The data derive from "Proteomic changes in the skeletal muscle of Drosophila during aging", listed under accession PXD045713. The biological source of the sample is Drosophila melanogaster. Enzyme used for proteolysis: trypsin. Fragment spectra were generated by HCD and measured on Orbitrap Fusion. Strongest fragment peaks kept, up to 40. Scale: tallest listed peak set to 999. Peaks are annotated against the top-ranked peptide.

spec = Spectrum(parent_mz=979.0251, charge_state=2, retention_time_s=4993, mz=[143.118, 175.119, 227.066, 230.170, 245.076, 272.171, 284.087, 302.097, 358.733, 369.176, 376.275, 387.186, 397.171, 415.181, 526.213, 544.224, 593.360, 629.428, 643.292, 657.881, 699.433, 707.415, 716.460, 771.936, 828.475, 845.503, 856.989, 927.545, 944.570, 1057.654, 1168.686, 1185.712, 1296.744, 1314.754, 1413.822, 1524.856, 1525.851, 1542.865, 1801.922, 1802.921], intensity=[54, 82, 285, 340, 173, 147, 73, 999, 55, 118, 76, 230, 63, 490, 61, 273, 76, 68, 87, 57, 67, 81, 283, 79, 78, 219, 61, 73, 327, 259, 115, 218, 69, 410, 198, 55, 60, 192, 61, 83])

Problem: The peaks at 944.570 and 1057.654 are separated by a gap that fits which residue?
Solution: Observed difference: 113.084. Matching residue: leucine or isoleucine (L/I). Residue mass: 113.084.

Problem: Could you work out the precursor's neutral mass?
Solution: Multiplying (m/z − 1.00728) by 2 gives a neutral mass of 1956.036 Da.

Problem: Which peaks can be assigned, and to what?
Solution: 175.12 is y1 +R | 272.17 is y2 +P | 629.43 is y3 +K[TMT6plex] | 716.46 is y4 +S | 845.50 is y5 +E | 944.57 is y6 +V | 1057.65 is y7 +L | 1185.71 is y8 +Q | 593.36 is y8²⁺ | 1314.75 is y9 +E | 657.88 is y9²⁺ | 1413.82 is y10 +V | 707.42 is y10²⁺ | 1542.87 is y11 +E | 771.94 is y11²⁺ | 828.48 is y12²⁺ +I | 856.99 is y13²⁺ +G | 245.08 is b2 +[Acetyl]-SD | 302.10 is b3 +G | 415.18 is b4 +I | 544.22 is b5 +E | 643.29 is b6 +V | 699.43 is y4-NH3 | 927.55 is y6-NH3 | 1168.69 is y8-NH3 | 1296.74 is y9-H2O | 1524.86 is y11-H2O | 1525.85 is y11-NH3 | 227.07 is b2-H2O | 284.09 is b3-H2O | 397.17 is b4-H2O | 526.21 is b5-H2O | 387.19 is a4 | 230.17 is whole tag

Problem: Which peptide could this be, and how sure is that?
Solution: [Acetyl]-SDGIEVEQLVESK[TMT6plex]PR, 99%

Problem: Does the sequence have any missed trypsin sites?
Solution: None.